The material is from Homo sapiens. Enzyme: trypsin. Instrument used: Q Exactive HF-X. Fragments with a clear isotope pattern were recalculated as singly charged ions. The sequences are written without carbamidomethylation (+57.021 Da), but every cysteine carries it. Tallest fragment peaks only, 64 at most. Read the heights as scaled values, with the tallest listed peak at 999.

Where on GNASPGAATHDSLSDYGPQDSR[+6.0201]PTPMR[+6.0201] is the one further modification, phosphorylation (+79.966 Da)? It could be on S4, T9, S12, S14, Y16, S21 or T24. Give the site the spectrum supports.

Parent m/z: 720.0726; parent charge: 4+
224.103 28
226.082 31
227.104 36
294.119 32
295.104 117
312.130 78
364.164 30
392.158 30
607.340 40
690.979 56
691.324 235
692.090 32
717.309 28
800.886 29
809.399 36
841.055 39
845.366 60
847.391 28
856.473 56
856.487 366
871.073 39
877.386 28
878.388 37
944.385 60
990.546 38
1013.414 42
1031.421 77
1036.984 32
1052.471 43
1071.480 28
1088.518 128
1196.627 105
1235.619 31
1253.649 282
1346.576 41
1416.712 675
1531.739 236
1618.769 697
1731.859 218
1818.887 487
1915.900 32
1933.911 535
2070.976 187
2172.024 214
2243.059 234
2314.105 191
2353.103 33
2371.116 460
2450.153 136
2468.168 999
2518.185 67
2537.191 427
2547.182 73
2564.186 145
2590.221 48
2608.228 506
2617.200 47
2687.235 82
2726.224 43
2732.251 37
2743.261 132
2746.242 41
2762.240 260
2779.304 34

A modification at S4 accounts for y20 at 2243.059, y22 at 2371.116 and y23 at 2468.168, whereas one at T9 does not. Ion(s) y16 at 1818.887, y17 at 1933.911 and y23 at 2468.168: match for S4, no match for S12. Ion evidence (y14 at 1618.769, y17 at 1933.911 and y23 at 2468.168) fits S4, not S14. Modified at S4: GNAS[+79.9663]PGAATHDSLSDYGPQDSR[+6.0201]PTPMR[+6.0201].

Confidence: high, 99%
Peak identities:
y23: 2468.168
y14: 1618.769
y12: 1416.712
y17: 1933.911
y25-H3PO4: 2608.228
y16: 1818.887
y22: 2371.116
y24-H3PO4: 2537.191
y7: 856.487
y11: 1253.649
y13: 1531.739
y20: 2243.059
y15: 1731.859
y19: 2172.024
y21: 2314.105
y18: 2070.976
y23-H2O: 2450.153
y10: 1196.627
b4-H3PO4: 312.130
y22-H2O: 2353.103
y17-H2O: 1915.900
b3-NH3: 226.082
y14-H2O^2+: 800.886